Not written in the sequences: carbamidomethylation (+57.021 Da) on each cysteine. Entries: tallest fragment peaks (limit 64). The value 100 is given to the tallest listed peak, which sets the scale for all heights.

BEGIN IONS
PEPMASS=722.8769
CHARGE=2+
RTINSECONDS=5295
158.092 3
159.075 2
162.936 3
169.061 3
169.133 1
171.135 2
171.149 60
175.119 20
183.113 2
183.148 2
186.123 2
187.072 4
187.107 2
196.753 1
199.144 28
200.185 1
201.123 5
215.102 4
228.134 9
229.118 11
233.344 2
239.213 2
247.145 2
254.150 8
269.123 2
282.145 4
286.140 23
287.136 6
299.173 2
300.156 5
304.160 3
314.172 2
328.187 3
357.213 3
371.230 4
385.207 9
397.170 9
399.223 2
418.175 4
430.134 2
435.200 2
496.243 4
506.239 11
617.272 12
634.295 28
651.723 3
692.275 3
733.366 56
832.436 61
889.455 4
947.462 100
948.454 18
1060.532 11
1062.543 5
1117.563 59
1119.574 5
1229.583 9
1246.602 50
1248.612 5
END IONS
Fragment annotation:
y(1)-NH3	158.09
a(2)	171.15
y(1)	175.12
b(2)	199.14
internal-VE-CO	201.12
internal-VE	229.12
internal-VEA-H2O	282.15
internal-VEA	300.16
b(3)	328.19
a(4)	371.23
b(4)	399.22
y(8)	947.46
y(10)	1117.56
y(11)-NH3	1229.58
y(11)	1246.60
Candidates:
1) VVEAVALM[+15.9949]ETNPR (prob. 25%)
Observed mass: 1443.739 Da

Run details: The study asks how the proteome of the anoxia-tolerant crucian carp responds to anoxia and reoxygenation. Brain, heart and liver from fish kept in normoxia, five days of anoxia, or five days of anoxia plus one day of reoxygenation (six fish per group) were analysed by label-free proteomics. Recorded for this sample: organism: Carassius carassius. Proteins were subjected to digestion with trypsin. Tandem mass spectra were obtained on Q Exactive.